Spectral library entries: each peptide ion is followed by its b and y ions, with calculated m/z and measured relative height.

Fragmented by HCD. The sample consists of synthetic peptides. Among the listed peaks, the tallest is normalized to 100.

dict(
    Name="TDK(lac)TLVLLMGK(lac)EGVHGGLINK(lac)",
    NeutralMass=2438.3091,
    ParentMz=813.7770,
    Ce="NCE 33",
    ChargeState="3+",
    mz=np.array([110.071, 217.082, 417.198, 518.246, 631.330, 648.351, 676.862, 730.398, 742.382, 798.924, 855.466, 905.001, 940.993, 961.543, 1012.066, 1095.579, 1295.695, 1352.717, 1483.757, 1596.841, 1709.925]),
    height=np.array([52, 26, 100, 32, 26, 25, 66, 20, 69, 61, 47, 35, 12, 19, 21, 65, 20, 100, 73, 34, 10]),
    ann=["y1^2", "b2", "b3", "b4", "b5", "y11^2", "y12^2", "b6", "y13^2", "y14^2", "y15^2", "y16^2", "b17^2", "y17^2", "y18^2", "y10", "y11", "y12", "y13", "y14", "y15"]
)

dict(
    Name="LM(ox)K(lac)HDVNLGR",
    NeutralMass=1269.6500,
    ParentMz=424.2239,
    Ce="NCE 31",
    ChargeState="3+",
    mz=np.array([175.119, 230.137, 232.140, 261.127, 279.672, 299.655, 345.224, 357.168, 405.714, 459.267, 461.243, 463.724, 505.773, 558.336, 579.290, 598.302, 673.363, 713.329, 810.422, 812.397, 926.440, 1010.538]),
    height=np.array([31, 4, 48, 6, 2, 17, 48, 47, 43, 100, 8, 6, 56, 33, 80, 3, 36, 17, 25, 5, 4, 1]),
    ann=["y1", "y4^2", "y2", "b2", "y5^2", "b4^2", "y3", "b5^2", "y7^2", "y4", "b3", "b7^2", "y8^2", "y5", "y9^2", "b4", "y6", "b5", "y7", "b6", "b7", "y8"]
)

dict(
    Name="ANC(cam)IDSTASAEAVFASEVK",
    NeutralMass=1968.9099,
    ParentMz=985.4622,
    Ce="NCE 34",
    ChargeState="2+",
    mz=np.array([147.113, 186.087, 346.118, 462.256, 533.293, 655.335, 680.361, 850.467, 1137.579, 1208.616]),
    height=np.array([96, 57, 100, 38, 44, 22, 62, 19, 83, 35]),
    ann=["y1", "b2", "b3", "y4", "y5", "y13^2", "y6", "y8", "y11", "y12"]
)